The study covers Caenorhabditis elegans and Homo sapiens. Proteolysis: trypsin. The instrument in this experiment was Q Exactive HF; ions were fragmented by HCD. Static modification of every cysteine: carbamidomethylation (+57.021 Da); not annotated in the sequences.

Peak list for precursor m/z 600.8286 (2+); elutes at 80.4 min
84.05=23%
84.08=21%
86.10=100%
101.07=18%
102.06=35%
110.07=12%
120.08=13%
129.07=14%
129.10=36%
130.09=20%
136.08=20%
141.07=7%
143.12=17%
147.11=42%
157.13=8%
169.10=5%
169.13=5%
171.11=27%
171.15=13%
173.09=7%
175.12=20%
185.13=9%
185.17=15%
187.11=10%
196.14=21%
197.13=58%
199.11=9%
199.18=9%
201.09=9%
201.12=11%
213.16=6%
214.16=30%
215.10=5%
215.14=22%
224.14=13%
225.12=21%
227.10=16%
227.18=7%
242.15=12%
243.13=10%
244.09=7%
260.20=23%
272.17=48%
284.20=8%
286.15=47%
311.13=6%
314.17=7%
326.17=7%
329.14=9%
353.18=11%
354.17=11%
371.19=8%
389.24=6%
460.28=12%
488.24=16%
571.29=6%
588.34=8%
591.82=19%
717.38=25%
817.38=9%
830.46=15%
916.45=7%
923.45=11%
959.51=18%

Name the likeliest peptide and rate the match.
QLEIEQAELK 99%

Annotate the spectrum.
y1 147.11, y2 260.20, y3 389.24, y4 460.28, y5 588.34, y6 717.38, y7 830.46, y8 959.51, b2 242.15, y1-H2O 129.10, y1-NH3 130.09, b2-H2O 224.14, b2-NH3 225.12, b3-H2O 353.18, b3-NH3 354.17, b8-H2O 923.45, a1 101.07, a2 214.16, prec-H2O++ 591.82, int EQA-H2O 311.13, int AEL 314.17, int EQA 329.14, Imm-E-H2O 84.05, Imm-K-NH3 84.08, Imm-L/I 86.10, Imm-E 102.06

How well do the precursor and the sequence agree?
We calculate m/z 600.8272, so the error is +2.4 ppm.